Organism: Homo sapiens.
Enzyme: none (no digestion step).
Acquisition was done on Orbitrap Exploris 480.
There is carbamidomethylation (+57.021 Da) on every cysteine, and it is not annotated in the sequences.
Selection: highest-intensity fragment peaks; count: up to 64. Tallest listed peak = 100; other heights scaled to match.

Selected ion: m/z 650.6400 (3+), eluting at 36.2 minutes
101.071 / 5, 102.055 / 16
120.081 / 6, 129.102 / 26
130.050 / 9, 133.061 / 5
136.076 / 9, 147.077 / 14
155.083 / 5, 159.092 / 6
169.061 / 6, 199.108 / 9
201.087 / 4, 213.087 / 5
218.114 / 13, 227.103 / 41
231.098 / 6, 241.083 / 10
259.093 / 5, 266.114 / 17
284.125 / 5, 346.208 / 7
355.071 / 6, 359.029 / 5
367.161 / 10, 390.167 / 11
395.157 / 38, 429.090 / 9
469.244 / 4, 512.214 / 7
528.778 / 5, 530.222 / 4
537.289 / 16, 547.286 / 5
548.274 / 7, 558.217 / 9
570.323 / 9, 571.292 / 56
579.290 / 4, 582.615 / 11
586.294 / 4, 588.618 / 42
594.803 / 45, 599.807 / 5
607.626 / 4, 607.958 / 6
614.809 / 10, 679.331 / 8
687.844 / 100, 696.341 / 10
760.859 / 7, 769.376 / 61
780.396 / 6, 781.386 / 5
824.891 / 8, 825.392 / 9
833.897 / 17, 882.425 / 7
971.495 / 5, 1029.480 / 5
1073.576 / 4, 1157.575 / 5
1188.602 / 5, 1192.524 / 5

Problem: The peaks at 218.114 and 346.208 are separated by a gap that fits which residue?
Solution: The residue mass of lysine (K) is 128.095, which matches the gap of 128.094.

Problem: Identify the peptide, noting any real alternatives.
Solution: EGPEYWDQETRNVKAQ (secure, 99%)

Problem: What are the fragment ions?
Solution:
147.077,y1
218.114,y2
346.208,y3
1073.576,y9
537.289,y9++
1188.602,y10
594.803,y10++
687.844,y11++
769.376,y12++
833.897,y13++
882.425,y14++
588.618,y14+++
607.626,y15+++
284.125,b3
130.050,y1-NH3
201.087,y2-NH3
528.778,y9-NH3++
586.294,y10-NH3++
679.331,y11-NH3++
760.859,y12-NH3++
824.891,y13-H2O++
169.061,b2-H2O
266.114,b3-H2O
395.157,b4-H2O
558.217,b5-H2O
102.055,a1
155.083,GP internal
199.108,PE-CO internal
213.087,ET-H2O internal
227.103,PE internal
231.098,ET internal
390.167,PEY internal
101.071,Q immonium
136.076,Y immonium
159.092,W immonium
607.958,y15+++ 13C
825.392,y13-H2O++ 13C